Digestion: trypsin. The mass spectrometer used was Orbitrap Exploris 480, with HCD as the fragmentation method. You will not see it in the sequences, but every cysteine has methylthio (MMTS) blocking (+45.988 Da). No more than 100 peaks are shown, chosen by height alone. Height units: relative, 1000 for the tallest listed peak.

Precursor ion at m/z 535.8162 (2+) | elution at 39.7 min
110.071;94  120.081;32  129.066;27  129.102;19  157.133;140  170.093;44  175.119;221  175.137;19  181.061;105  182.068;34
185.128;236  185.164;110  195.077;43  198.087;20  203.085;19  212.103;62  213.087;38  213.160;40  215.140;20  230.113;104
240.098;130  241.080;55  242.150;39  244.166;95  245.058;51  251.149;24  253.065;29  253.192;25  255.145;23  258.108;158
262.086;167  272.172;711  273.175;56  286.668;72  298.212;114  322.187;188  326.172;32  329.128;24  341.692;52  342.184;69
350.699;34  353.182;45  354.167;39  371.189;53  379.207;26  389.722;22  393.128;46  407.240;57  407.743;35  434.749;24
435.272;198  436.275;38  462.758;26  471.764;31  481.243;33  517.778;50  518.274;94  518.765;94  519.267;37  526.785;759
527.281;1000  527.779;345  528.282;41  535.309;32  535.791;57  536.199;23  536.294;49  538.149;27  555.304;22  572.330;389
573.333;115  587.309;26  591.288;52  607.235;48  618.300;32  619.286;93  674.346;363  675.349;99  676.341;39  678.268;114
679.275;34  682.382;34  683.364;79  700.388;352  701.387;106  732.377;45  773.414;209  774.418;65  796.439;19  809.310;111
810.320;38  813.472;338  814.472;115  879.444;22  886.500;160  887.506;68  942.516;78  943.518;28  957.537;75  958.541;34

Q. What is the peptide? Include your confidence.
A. LALVSNTQPK
Confidence: 99%
Other possibilities: none close

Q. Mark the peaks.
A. 244.166 -> y2 +PK, 587.309 -> y5 +NTQ, 674.346 -> y6 +S, 773.414 -> y7 +V, 886.500 -> y8 +L, 957.537 -> y9 +A, 185.128 -> b2 +LA, 298.212 -> b3 +L, 129.102 -> y1-H2O, 434.749 -> y8-H2O++, 682.382 -> b7-NH3, 157.133 -> a2, 675.349 -> y6 isotope, 774.418 -> y7 isotope, 887.506 -> y8 isotope, 958.541 -> y9 isotope
Likely interfering peptide: QEIQHLFR/2 at m/z 535.79, with 175.119 -> y1, 258.108 -> b2, 322.187 -> y2, 371.189 -> b3, 435.272 -> y3, 572.330 -> y4, 700.388 -> y5, 813.472 -> y6, 942.516 -> y7